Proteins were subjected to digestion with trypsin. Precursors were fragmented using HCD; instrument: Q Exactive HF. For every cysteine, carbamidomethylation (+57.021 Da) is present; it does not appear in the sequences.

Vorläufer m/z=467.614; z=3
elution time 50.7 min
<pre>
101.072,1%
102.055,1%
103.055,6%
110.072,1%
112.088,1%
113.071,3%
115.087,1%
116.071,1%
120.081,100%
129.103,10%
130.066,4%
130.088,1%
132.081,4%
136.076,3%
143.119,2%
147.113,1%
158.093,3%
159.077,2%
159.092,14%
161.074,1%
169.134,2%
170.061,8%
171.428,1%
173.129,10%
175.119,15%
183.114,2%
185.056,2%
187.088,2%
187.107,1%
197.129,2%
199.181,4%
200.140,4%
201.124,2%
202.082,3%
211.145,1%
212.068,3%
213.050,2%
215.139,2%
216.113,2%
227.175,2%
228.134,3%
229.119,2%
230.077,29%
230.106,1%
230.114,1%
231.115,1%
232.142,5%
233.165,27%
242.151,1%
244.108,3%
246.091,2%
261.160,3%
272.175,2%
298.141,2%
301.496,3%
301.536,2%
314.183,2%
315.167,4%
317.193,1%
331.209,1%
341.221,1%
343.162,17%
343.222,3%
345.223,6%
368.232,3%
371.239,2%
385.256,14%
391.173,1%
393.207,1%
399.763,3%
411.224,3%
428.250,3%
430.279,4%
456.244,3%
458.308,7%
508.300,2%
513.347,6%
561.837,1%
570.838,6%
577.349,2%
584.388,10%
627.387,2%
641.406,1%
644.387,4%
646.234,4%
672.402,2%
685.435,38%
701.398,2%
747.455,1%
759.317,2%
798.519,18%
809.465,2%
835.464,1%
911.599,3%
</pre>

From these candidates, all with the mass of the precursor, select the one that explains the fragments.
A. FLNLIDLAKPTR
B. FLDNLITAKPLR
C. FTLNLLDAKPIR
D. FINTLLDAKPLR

FLDNLITAKPLR, option B. b and y ions that find a matching peak: 6 for A, 12 for B, 5 for C and 7 for D.

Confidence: confident
Assignments:
immonium F 120.081
y6+ 685.435
int DN 230.077
a2+ 233.165
y7+ 798.519
int LDN 343.162
y1+ 175.119
y3+ 385.256
y5+ 584.388
y10++ 570.838
y4+ 513.347
int AK 200.140
int LI-CO 199.181
y7++ 399.763
y3-NH3+ 368.232
int NL 228.134
int LDNL 456.244
b2+ 261.160
y1-NH3+ 158.093
y6++ 343.222
y8+ 911.599
int DN-CO 202.082
int LD-CO 201.124
int IT-H2O 197.129
int LD 229.119
int IT 215.139
int LI 227.175
y11++ 627.387
y10-H2O++ 561.837
int NLI 341.221
int PL 211.145
immonium R-NH3 112.088
Probable co-eluting peptide: KDDDGDIWLLGR, charge 3, m/z 468.24; its peaks: y2+ 232.142, y3+ 345.223, y4+ 458.308, y5+ 644.387, b6+ 646.234, b7+ 759.317